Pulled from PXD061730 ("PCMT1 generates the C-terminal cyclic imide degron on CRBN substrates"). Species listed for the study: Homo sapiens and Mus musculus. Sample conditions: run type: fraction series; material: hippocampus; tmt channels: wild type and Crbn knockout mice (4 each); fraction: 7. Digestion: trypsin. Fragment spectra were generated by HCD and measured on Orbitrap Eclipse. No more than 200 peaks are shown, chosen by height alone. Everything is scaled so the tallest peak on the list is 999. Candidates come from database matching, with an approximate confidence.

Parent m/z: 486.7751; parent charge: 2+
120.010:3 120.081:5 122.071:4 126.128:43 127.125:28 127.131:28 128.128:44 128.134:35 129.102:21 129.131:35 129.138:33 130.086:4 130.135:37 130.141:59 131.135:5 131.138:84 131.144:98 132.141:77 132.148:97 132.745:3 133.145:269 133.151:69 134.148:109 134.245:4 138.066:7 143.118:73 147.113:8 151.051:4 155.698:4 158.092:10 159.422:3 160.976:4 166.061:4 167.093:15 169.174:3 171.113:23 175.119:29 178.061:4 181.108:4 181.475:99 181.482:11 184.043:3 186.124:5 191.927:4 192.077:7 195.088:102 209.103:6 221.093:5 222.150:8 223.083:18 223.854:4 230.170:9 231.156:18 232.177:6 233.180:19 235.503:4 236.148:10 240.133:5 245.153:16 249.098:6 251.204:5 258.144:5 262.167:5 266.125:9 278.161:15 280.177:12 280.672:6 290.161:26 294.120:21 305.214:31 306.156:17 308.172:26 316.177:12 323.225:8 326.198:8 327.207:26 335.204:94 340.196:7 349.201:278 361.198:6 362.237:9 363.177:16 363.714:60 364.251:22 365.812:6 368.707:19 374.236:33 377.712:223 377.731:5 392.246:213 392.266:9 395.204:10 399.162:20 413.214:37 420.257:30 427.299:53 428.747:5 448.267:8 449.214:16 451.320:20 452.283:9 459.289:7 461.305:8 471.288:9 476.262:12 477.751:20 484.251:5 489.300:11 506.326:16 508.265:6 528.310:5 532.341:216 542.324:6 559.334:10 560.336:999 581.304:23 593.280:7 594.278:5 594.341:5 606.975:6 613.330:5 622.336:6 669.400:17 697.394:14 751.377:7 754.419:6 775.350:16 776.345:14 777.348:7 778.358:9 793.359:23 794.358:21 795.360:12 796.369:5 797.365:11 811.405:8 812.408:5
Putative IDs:
1. (+304.21)-SPAHGIS (90%)
Elemental formula: C36[13C]7H70N10[15N]2O13
Theoretical neutral mass: 971.5361 Da
Precursor mass error: -0.4 ppm
Bond coverage: 5 of 6
Neutral mass: 971.536 Da
Peptide ends: one end was not made by the enzyme
Order not shown by the fragments: I6-S7
Identified fragments:
413.214,y4
484.251,y5 +A
581.304,y6 +P
392.246,b1 +(+304.21)-S
489.300,b2 +P
560.336,b3 +A
697.394,b4 +H
349.201,b4^2
754.419,b5 +G
377.712,b5^2
258.144,y3-H2O
395.204,y4-H2O
471.288,b2-H2O
542.324,b3-H2O
340.196,b4-H2O^2
368.707,b5-H2O^2
364.251,a1
461.305,a2
532.341,a3
669.400,a4
143.118,int GI-CO
167.093,int HG-CO
171.113,int GI
181.108,int AH-CO
195.088,int HG
209.103,int AH
266.125,int AHG
306.156,int PAH
308.172,int HGI
363.177,int PAHG
476.262,int PAHGI
305.214,cleaved tag
126.128,tag reporter
127.125,tag reporter
127.131,tag reporter
128.128,tag reporter
128.134,tag reporter
129.131,tag reporter
129.138,tag reporter
130.135,tag reporter
130.141,tag reporter
131.135,tag reporter
131.138,tag reporter
131.144,tag reporter
132.141,tag reporter
132.148,tag reporter
133.145,tag reporter
133.151,tag reporter
134.148,tag reporter